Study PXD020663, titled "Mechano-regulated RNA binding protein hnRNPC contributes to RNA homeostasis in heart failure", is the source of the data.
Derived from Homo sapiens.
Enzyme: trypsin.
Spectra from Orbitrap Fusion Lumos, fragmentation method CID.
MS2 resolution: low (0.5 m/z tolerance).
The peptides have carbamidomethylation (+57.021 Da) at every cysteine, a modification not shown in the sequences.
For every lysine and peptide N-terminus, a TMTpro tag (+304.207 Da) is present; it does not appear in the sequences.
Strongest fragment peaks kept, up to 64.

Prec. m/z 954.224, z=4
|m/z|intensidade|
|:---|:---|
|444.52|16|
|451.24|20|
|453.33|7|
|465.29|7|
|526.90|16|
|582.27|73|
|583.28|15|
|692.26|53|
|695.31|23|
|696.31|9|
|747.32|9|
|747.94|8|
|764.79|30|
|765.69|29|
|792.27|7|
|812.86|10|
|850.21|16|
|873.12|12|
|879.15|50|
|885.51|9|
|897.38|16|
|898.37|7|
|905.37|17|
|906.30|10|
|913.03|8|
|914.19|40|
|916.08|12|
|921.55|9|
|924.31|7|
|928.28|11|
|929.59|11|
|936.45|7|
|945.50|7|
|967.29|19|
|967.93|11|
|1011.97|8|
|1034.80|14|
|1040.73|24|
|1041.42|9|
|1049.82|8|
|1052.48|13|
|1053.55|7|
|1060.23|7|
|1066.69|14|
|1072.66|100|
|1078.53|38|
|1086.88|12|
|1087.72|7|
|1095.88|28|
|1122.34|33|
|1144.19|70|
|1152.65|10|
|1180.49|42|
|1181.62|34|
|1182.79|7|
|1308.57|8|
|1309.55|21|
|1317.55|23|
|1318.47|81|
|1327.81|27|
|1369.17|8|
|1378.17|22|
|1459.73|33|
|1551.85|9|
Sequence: CPETLFQPSFIGM(+15.99)ESAGIHETTYN(+0.98)SIMK [low] or CPETLFQP(+15.99)SFIGMESAGIHETTYN(+0.98)SIMK [very low]
Labelled peaks for the first candidate:
- 582.27: y2
- 1180.49: b7
- 1181.62: b7 13C
- 764.79: y10^2
- 1095.88: y17^2
- 695.31: y3
- 1317.55: y21^2
- 451.24: y1
- 905.37: b5
- 897.38: y5
- 526.90: b6^2
- 583.28: y2 13C
- 1052.48: b6
- 906.30: b5 13C
- 885.51: y13^2
- 921.55: y22^3
- 696.31: y3 13C
- 1308.57: y21-18^2
- 465.29: b1
- 453.33: b5^2
- 792.27: b4
- 1053.55: b6 13C
- 898.37: y5 13C